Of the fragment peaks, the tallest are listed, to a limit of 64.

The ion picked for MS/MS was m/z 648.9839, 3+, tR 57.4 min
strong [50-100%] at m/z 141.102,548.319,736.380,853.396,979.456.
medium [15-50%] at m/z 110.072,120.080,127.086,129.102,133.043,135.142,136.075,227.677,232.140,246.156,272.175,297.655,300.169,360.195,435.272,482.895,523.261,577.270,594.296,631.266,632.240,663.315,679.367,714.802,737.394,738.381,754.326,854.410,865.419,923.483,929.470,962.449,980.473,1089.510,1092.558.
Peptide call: HGDIK[+43.0058]C[+57.0215]VLNEGMPIYR 90%
PTMs: carbamylation on K5 and carbamidomethylation on C6 | Elemental formula: C83H133N25O25S2 | Theoretical neutral mass: 1943.9346 Da | Precursor mass error: -2.4 ppm | Backbone bonds with an ion: 8 of 15 | Protein match: DnaJ homolog subfamily A member 1 (DNAJA1, P31689) | Precursor neutral mass: 1943.930 Da | Order not fixed by the main ion series: H1-K5, P13-R16
Interpreted peaks:
- 110.07: imm H
- 133.04: imm C(cam)
- 136.08: imm Y
- 297.66: b5++
- 548.32: y4
- 577.27: b5-NH3
- 594.30: b5
- 679.37: y5
- 736.38: y6
- 754.33: b6
- 853.40: b7
- 865.42: y7
- 962.45: y8-NH3
- 979.46: y8
- 1092.56: y9

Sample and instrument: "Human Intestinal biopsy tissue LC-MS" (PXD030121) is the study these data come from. The sample is from Homo sapiens. Recorded for this sample: material: colon biopsy tissue; clinical group: severe ulcerative colitis; treatment: none (no infliximab history). Digestion of the proteins employed trypsin. Run on Orbitrap Exploris 480, fragmented with HCD.